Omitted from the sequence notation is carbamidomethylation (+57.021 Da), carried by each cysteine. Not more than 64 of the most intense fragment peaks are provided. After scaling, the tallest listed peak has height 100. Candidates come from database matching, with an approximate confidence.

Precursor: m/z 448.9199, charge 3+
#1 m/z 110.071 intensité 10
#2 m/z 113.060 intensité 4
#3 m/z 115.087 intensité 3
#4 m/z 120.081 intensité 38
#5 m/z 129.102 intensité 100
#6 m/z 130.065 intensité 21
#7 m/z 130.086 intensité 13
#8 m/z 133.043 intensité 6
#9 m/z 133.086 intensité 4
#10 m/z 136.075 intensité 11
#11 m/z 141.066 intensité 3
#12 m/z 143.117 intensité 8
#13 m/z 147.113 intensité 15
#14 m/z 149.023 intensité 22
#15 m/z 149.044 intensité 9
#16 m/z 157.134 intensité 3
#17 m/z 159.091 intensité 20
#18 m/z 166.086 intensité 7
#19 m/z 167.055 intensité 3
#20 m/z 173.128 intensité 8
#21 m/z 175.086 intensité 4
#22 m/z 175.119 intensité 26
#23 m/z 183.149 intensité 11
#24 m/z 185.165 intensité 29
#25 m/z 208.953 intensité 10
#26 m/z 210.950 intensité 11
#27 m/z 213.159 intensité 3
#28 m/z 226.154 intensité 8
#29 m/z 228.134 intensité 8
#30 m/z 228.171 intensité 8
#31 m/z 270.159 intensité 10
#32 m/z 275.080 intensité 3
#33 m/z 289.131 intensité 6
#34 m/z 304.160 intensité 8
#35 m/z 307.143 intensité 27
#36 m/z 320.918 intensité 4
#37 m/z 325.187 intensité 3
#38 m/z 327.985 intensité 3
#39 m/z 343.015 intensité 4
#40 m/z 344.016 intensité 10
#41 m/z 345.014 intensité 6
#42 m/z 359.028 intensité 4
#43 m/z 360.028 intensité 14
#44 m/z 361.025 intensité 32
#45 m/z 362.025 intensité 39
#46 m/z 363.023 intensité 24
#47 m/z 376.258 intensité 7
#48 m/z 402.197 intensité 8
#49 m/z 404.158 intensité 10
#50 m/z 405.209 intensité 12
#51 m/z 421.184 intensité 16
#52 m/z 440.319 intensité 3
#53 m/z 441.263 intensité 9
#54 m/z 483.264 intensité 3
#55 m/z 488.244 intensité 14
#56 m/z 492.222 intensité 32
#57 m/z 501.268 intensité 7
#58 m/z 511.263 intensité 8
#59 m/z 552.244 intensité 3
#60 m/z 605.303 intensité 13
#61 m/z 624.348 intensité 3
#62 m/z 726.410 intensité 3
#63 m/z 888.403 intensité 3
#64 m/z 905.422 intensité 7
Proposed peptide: LVKVWNLANCK
Estimated confidence: confident
Bond coverage: 7 of 10
Taxon: Homo sapiens
Precursor neutral mass: 1343.738 Da
Labelled peaks:
| m/z | ion |
|---|---|
| 147.11 | y1+ |
| 307.14 | y2+ |
| 421.18 | y3+ |
| 492.22 | y4+ |
| 605.30 | y5+ |
| 905.42 | y7+ |
| 213.16 | b2+ |
| 440.32 | b4+ |
| 129.10 | y1-H2O+ |
| 130.09 | y1-NH3+ |
| 289.13 | y2-H2O+ |
| 404.16 | y3-NH3+ |
| 888.40 | y7-NH3+ |
| 185.17 | a2+ |
| 133.04 | immonium C(cam) |
| 159.09 | immonium W |

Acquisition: Species of origin: Homo sapiens. The sample: material: primary fibroblasts; treatment: untreated control; extract: nuclear protein fraction; method: LC-MS/MS Q Exactive, data-dependent, label-free. Proteolysis was carried out with trypsin. The technique used to fragment the peptides was HCD.